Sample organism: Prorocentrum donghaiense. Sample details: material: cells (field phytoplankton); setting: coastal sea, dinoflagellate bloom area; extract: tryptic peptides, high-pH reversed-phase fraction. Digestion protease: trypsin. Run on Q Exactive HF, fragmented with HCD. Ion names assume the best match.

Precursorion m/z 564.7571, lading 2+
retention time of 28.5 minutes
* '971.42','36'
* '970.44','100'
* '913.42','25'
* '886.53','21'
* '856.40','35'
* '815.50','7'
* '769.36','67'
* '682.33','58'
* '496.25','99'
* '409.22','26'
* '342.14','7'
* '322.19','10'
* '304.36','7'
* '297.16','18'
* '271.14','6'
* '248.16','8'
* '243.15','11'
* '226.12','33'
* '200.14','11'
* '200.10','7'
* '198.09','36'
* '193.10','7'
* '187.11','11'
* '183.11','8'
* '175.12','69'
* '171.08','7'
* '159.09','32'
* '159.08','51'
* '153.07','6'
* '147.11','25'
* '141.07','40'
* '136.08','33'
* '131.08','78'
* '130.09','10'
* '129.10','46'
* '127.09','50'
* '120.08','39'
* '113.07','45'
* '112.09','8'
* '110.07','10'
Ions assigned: immonium R-NH3 (112.09) | immonium F (120.08) | a2 (131.08) | b2-H2O (141.07) | b2 (159.08) | immonium W (159.09) | y1 (175.12) | b3-H2O (198.09) | y2 (322.19) | b5-H2O (342.14) | y3 (409.22) | y4 (496.25) | y5 (682.33) | y6 (769.36) | y7 (856.40) | y8 (913.42) | y9 (970.44)
Possible sequences: {"GTGGSSWSSFR": "near certain"}
Molecular formula: C48H69N15O17; Theoretical neutral mass: 1127.4996 Da; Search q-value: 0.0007; Measured neutral mass: 1127.500 Da